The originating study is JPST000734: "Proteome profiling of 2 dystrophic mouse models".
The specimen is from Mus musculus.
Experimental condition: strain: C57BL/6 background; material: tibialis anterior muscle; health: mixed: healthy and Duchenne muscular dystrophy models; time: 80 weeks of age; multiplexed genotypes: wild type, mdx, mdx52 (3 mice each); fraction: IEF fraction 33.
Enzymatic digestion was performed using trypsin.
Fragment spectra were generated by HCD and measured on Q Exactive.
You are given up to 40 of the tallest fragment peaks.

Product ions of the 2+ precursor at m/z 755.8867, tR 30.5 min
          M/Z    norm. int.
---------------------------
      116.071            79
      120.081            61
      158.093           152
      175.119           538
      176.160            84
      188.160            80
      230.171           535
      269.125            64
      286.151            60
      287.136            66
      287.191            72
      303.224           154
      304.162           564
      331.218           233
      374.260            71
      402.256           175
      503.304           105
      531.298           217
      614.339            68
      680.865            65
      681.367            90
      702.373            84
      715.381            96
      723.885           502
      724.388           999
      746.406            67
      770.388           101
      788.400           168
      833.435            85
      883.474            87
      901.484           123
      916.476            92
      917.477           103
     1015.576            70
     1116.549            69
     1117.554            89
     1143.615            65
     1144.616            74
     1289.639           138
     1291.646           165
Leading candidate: [TMT6plex]-TAEM[Oxidation]SSILEER
P(correct): 99%
Mods: a TMT 6/10/11-plex tag on the N-terminus and oxidation on M4
Molecular formula: C59[13C]4H108N15[15N]O24S
Share of listed intensity explained: 65%
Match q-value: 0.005
Protein match: ATP synthase F(1) complex subunit alpha, mitochondrial (Atp5f1a, Q03265)
Order taken from the database: S6-E9
Ion assignments: [(158.09, "y1-NH3"), (175.12, "y1"), (230.17, "tag ion"), (286.15, "y2-H2O"), (287.14, "y2-NH3"), (303.22, "a1"), (304.16, "y2"), (331.22, "b1"), (374.26, "a2"), (402.26, "b2"), (503.30, "a3"), (531.30, "b3"), (614.34, "b4-CH4SO"), (723.89, "parent-CH4SO 2+"), (746.41, "y6"), (788.40, "b6-CH4SO"), (833.44, "y7"), (901.48, "b7-CH4SO"), (916.48, "y8-CH4SO"), (917.48, "y8-CH4SO M+1"), (1116.55, "y10-CH4SO"), (1117.55, "y10-CH4SO M+1"), (1143.62, "b9-CH4SO"), (1144.62, "b9-CH4SO M+1")]